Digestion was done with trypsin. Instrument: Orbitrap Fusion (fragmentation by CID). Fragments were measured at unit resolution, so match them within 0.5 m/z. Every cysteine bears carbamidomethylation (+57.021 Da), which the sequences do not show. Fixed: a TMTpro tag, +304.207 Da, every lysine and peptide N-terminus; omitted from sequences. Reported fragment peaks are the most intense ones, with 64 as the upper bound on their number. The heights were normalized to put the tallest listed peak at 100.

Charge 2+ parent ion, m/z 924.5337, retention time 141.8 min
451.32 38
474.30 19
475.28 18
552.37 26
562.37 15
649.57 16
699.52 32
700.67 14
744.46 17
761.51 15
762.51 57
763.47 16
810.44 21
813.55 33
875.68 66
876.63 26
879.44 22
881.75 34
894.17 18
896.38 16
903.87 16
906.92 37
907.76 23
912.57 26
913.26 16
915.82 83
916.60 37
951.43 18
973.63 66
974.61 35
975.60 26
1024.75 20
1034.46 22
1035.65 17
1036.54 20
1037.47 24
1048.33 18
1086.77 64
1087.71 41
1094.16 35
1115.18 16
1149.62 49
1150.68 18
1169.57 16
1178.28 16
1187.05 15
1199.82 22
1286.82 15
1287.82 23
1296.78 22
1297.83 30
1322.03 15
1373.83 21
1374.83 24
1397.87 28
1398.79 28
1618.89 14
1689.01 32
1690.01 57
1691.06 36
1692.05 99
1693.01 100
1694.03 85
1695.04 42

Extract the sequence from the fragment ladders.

The precursor m/z of 924.5337 at charge 2+ translates to a neutral mass of 1847.053 Da.

The y series is read from the C-terminus and starts from water plus a proton (19.018):
y1 451.32: +432.30 = K(+304.21)
y2 552.37: +101.05 = T
y3 699.52: +147.15 = F
y4 813.55: +114.03 = N
y5 973.63: +160.08 = C(+57.02)
y6 1086.77: +113.14 = L/I
y7 1199.82: +113.05 = L/I
y8 1286.82: +87.00 = S
y9 1373.83: +87.01 = S
Subtracting the last y ion from MH+: 474.23 = a gap (could be A + V, or G + L/I, after taking off the terminal +304.21, in either order)

From a start of one proton (1.007), the b ions read from the N-terminal end:
b ion 562.37: +561.36 = a gap (could be A + W, or C(+57.02) + P, or E + Q, or R + T, after taking off the terminal +304.21, in either order)
b ion 649.57: +87.20 = S
b ion 762.51: +112.94 = L/I
b ion 875.68: +113.17 = L/I
b ion 1149.62: +273.94 = a gap (could be C(+57.02) + N, or H + H, in either order)
b ion 1296.78: +147.16 = F
b ion 1397.87: +101.09 = T
Delta mass, final b ion to full peptide (MH+ minus water): 432.18 = K(+304.21)

Sequence with mass gaps: [gap 474.23]SSLLCNFTK. Mass does not tell L from I, so L stands for either.

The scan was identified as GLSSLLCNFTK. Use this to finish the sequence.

474.23: [TMTpro]-GL, 474.313 by calculation
Calculated mass 1847.047 Da; observed 1847.053 Da.

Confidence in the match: 0.99
Peaks accounted for:
451.32  y1
552.37  y2
562.37  b3
649.57  b4
699.52  y3
700.67  y3 M+1
762.51  b5
763.47  b5 M+1
813.55  y4
875.68  b6
876.63  b6 M+1
915.82  precursor-H2O²⁺
973.63  y5
974.61  y5 M+1
1086.77  y6
1087.71  y6 M+1
1149.62  b8
1150.68  b8 M+1
1199.82  y7
1286.82  y8
1296.78  b9
1373.83  y9
1397.87  b10
1398.79  b10 M+1